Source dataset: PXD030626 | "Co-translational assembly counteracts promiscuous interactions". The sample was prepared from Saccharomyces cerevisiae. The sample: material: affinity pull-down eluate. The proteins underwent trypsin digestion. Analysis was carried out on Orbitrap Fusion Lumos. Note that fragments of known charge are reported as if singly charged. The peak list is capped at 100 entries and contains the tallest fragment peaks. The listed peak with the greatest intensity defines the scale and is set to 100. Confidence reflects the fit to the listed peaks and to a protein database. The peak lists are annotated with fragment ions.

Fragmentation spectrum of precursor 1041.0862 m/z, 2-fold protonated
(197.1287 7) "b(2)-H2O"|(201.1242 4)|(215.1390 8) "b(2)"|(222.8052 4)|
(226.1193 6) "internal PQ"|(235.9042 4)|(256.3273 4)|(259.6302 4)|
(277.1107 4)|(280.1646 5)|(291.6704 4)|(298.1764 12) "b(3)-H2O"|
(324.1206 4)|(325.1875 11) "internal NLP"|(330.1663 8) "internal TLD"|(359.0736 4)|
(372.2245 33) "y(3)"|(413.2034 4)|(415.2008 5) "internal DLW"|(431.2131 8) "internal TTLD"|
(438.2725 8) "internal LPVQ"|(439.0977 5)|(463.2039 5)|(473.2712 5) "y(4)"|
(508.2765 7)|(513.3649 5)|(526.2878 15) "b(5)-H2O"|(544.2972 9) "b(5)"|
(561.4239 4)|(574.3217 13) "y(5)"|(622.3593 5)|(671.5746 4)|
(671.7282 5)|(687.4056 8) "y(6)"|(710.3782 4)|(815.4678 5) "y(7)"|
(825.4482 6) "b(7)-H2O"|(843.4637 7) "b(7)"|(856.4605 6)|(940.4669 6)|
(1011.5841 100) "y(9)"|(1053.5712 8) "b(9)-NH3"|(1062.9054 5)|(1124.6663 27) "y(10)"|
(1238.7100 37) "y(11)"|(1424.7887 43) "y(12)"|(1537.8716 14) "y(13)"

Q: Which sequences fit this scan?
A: LTTLDLWNLPVQITTPQK, probable, 85%; or LTTDLLWNLPVQITTPQK, unlikely, 15%
These differ by one swap of neighbours.

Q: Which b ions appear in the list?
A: b2, b5 and b7.

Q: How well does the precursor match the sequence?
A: Against the calculated m/z of 1041.0857, the error is +0.5 ppm.